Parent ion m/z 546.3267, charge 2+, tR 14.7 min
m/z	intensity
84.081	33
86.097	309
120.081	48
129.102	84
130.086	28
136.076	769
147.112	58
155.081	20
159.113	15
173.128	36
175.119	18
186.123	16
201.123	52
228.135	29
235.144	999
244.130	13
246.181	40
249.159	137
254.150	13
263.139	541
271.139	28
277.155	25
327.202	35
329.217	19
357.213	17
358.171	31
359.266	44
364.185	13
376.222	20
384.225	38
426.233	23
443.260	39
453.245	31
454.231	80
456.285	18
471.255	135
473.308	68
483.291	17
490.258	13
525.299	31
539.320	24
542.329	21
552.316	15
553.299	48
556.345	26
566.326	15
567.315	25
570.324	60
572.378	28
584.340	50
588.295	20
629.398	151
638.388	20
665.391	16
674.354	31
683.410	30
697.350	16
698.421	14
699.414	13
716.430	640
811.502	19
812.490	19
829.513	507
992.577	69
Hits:
1. VYISGVNLVK (0.99)
Modified residues: none
Monoisotopic mass: 1090.6386 Da
Precursor error: +0.2 ppm
Matched intensity: 84%
Backbone bonds with an ion: 9 of 9
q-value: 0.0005
Fragment matches: y1 (147.112) | y2 (246.181) | y3 (359.266) | y4 (473.308) | y5 (572.378) | y6 (629.398) | y7 (716.430) | y8 (829.513) | y9 (992.577) | b2 (263.139) | b3 (376.222) | y1-H2O (129.102) | y1-NH3 (130.086) | y4-NH3 (456.285) | y7-H2O (698.421) | y8-H2O (811.502) | y8-NH3 (812.490) | a2 (235.144) | IS-CO internal (173.128) | IS internal (201.123) | NL internal (228.135) | SGV internal (244.130) | YI-CO internal (249.159) | GVN internal (271.139) | YI internal (277.155) | VNL internal (327.202) | ISGV internal (357.213) | SGVN internal (358.171) | YIS internal (364.185) | GVNL internal (384.225) | immonium K-NH3 (84.081) | immonium L/I (86.097) | immonium Y (136.076)

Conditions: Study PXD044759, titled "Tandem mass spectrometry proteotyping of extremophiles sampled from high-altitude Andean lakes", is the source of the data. Experimental condition: organism: unclassified Chromatiaceae bacterium; strain: isolate SS13; material: cells. Protein cleavage by trypsin. Spectrometer: Q Exactive HF.